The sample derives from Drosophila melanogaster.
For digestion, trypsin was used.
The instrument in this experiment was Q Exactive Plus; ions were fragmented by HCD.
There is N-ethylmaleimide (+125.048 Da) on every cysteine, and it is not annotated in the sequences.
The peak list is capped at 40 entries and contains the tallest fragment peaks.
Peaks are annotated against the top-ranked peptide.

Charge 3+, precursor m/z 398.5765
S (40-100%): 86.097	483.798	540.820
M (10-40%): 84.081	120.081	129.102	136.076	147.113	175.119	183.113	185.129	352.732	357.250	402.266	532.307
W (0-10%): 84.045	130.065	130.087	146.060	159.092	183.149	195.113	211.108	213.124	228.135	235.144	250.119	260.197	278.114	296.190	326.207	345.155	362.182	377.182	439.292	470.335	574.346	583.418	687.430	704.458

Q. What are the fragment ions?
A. 175.12 (y1 +R), 296.19 (y4^2 +FLR), 704.46 (y5 +I), 352.73 (y5^2), 402.27 (y6^2 +V), 483.80 (y7^2 +Y), 540.82 (y8^2 +N), 228.14 (b2 +LN), 574.35 (y4-NH3), 687.43 (y5-NH3), 532.31 (y8-NH3^2), 211.11 (b2-NH3), 250.12 (internal NY-CO), 278.11 (internal NY), 377.18 (internal NYV), 86.10 (imm L/I), 120.08 (imm F), 136.08 (imm Y)

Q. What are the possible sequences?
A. LNYVIFLRR
Chance of being right: 99%

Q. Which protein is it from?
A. Nucleolar pre-ribosomal-associated protein 1 (Dmel\CG12499, Q9VD07), residues 1029 to 1037.